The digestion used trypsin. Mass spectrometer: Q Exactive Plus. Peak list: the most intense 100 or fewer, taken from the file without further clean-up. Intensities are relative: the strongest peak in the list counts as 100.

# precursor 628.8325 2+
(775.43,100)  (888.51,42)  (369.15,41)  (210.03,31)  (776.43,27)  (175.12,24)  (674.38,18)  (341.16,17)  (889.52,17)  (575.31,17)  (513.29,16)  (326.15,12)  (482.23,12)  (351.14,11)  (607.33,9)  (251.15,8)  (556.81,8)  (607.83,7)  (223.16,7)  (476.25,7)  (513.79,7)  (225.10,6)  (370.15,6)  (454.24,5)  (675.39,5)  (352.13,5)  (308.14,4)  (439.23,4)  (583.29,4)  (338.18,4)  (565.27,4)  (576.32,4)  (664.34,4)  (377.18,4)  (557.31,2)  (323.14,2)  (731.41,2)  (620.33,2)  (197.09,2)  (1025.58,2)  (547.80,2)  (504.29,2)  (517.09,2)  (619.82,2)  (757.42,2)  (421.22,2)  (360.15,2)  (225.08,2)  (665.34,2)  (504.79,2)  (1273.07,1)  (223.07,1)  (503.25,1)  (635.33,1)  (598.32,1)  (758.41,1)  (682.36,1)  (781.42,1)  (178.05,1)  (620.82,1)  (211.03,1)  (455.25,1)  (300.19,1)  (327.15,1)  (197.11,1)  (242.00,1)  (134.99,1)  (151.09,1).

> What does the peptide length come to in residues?
Its length is 11 residues.

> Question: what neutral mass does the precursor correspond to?
1255.650 Da. Working: subtract the proton mass 1.00728 from the m/z, then multiply by 2.

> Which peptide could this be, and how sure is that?
(+43.01)-TSHITVVVSDR
Probability correct: 0.90
Runners-up: none in contention

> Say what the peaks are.
175.12 y1 | 377.18 y3 | 476.25 y4 | 575.31 y5 | 674.38 y6 | 775.43 y7 | 888.51 y8 | 1025.58 y9 | 513.29 y9^2+ | 556.81 y10^2+ | 369.15 b3 | 482.23 b4 | 583.29 b5 | 781.42 b7 | 360.15 y3-NH3 | 757.42 y7-H2O | 504.29 y9-H2O^2+ | 547.80 y10-H2O^2+ | 351.14 b3-H2O | 565.27 b5-H2O | 664.34 b6-H2O | 341.16 a3 | 454.24 a4 | 619.82 p-H2O^2+ | 620.33 p-NH3^2+ | 223.16 int. HI-CO | 225.10 int. SH | 251.15 int. HI | 300.19 int. TVV | 338.18 int. SHI | 439.23 int. SHIT | 370.15 b3 isotope | 504.79 y9-H2O^2+ isotope | 513.79 y9^2+ isotope | 557.31 y10^2+ isotope | 576.32 y5 isotope | 665.34 b6-H2O isotope | 675.39 y6 isotope | 776.43 y7 isotope | 889.52 y8 isotope

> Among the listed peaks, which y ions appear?
y1, y3, y4, y5, y6, y7, y8, y9 and y10.

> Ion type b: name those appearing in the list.
b3, b4, b5 and b7.

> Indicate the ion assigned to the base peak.
The m/z 775.43 peak is y7, meaning the last 7 residues (TVVVSDR), charge 1+.